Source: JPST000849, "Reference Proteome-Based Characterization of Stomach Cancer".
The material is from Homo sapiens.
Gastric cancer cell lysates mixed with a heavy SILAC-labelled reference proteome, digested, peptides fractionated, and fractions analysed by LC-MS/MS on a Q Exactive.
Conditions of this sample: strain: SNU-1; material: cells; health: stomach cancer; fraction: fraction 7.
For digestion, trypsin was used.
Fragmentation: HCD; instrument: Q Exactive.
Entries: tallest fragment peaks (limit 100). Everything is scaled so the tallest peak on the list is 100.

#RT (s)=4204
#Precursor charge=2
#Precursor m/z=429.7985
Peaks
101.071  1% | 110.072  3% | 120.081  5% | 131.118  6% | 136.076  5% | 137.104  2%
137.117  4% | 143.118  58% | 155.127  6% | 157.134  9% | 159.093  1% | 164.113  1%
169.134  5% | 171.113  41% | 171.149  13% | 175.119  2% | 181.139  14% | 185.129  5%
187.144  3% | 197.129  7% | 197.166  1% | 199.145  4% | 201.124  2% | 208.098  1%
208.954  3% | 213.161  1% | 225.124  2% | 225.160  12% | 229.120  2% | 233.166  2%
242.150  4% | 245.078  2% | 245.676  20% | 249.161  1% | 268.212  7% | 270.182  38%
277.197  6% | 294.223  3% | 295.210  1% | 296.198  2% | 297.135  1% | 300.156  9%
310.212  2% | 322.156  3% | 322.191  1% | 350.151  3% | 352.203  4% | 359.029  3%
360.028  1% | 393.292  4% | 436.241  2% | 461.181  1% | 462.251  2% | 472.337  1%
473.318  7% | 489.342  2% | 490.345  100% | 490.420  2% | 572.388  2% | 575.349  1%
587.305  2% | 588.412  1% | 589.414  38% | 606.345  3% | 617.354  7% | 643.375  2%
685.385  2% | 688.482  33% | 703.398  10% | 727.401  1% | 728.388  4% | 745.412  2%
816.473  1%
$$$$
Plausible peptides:
  GLVVPVIR(+6.02)	99%
Modifications: a heavy SILAC label on R8
Elemental formula: C34[13C]6H73N11O9
Mass error: +3.5 ppm
Matched intensity: 71%
Cleavages seen: 6 of 7
Species: Homo sapiens
Precursor neutral mass: 857.582 Da
Order not shown by the fragments: G1-L2
Matched peaks:
490.345  y4
143.118  a2
171.113  b2
270.182  b3
589.414  y5
688.482  y6
245.676  y4²⁺
181.139  y1
171.149  internal-VV-CO
473.318  y4-NH3
197.129  internal-VP
277.197  y2-NH3
169.134  internal-VP-CO
199.145  internal-VV
393.292  y3
294.223  y2
310.212  internal-PVI
572.388  y5-NH3
296.198  internal-VVP
213.161  internal-LV
295.210  y5²⁺
164.113  y1-NH3
472.337  y4-H2O